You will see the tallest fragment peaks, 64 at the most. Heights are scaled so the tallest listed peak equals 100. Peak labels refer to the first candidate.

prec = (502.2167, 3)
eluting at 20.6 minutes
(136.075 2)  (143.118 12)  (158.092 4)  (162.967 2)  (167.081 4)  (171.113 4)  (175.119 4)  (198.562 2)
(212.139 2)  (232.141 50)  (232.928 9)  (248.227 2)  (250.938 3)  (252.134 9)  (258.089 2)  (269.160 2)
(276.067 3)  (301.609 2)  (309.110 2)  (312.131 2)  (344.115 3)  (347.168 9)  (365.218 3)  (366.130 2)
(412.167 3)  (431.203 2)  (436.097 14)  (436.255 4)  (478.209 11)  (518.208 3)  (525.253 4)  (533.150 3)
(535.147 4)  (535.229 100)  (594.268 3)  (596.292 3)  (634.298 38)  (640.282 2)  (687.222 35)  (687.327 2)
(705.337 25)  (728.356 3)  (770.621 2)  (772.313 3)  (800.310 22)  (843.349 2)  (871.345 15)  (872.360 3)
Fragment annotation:
- y1 +R, 175.119
- y2 +G, 232.141
- y3 +D, 347.168
- y4 +M, 478.209
- y5 +G, 535.229
- y6 +V, 634.298
- y7 +A, 705.337
- b2 +C(cam)D, 276.067
- b3 +C(cam), 436.097
- b4 +P, 533.150
- b6 +PG, 687.222
- b7 +L, 800.310
- b8 +A, 871.345
- y1-17, 158.092
- y5-17, 518.208
- y7-18, 687.327
- a7, 772.313
- a8, 843.349
- internal GL-28, 143.118
- internal GL, 171.113
- internal PPG, 252.134
- internal C(cam)P, 258.089
- internal PPGL, 365.218
- internal C(cam)PPG, 412.167
- internal PPGLA, 436.255
Proposed sequence: C(cam)DC(cam)PPGLAVGMDGR
Certainty: almost certain, 99%
Molecular formula: C59H97N19O21S3
Precursor mass error: +0.9 ppm
Share of listed intensity explained: 86%
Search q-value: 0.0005
Protein match: Fibrillin-2 (FBN2, P35556)
Neutral mass: 1503.628 Da
Order not shown by the fragments: C1-D2, P5-G6

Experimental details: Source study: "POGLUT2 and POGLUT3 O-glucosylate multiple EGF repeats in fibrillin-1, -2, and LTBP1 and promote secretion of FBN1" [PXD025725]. Organism(s): Homo sapiens. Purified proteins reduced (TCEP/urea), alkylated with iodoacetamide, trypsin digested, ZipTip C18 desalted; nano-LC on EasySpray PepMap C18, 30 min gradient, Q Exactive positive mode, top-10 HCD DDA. Enzyme: trypsin. The instrument was Q Exactive, and the fragmentation method was HCD.